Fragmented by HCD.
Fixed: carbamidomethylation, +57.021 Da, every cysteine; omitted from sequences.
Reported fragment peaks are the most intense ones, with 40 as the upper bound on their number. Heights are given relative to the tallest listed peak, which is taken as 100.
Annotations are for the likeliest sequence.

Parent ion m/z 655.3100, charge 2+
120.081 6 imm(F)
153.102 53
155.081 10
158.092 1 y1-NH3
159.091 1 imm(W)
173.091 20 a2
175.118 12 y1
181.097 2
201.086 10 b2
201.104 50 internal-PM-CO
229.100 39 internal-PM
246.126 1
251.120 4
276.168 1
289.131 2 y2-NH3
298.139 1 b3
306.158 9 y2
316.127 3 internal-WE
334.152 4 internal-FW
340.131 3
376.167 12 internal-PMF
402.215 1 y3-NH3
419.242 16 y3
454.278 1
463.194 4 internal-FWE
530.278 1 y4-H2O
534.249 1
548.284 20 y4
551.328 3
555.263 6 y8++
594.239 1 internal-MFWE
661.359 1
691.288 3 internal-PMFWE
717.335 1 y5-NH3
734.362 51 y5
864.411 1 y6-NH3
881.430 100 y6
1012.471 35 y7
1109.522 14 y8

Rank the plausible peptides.
AEPMFWEIMR (90%)